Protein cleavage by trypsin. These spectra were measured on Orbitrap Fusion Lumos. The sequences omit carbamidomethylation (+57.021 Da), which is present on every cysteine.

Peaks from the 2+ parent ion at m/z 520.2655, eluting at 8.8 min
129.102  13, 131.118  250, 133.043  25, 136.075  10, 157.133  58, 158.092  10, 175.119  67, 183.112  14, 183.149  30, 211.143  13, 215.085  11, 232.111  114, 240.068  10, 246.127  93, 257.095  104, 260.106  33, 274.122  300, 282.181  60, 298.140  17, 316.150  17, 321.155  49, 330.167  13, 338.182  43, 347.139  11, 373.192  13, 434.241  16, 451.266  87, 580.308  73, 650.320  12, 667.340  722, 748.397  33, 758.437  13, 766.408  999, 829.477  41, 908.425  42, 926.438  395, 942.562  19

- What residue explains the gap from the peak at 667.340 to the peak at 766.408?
  They sit 99.068 apart, and that matches valine (V) (residue mass 99.068).

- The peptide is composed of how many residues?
  Residue count: 8.

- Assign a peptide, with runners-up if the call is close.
  - LCVSEIYR (confidence 99%)

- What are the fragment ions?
  766.408 y6; 667.340 y5; 926.438 y7; 274.122 b2; 232.111 internal-CV-CO; 246.127 a2; 451.266 y3; 580.308 y4; 175.119 y1; 321.155 y2-NH3; 338.182 y2; 908.425 y7-H2O; 748.397 y6-H2O; 260.106 internal-CV; 133.043 immonium C(cam); 316.150 internal-VSE; 298.140 internal-VSE-H2O; 434.241 y3-NH3; 373.192 b3; 330.167 internal-SEI; 347.139 internal-CVS; 158.092 y1-NH3; 136.075 immonium Y

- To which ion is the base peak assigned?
  It is y6 at m/z 766.408: the last 6 residues (VSEIYR), charge 1+.

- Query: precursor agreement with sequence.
  The calculated m/z equals 520.2657; accordingly, the error equals -0.4 ppm.

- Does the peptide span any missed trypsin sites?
  No site was missed.

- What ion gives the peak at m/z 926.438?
  What appears at m/z 926.438 is y7, namely the last 7 residues (CVSEIYR), charge 1+.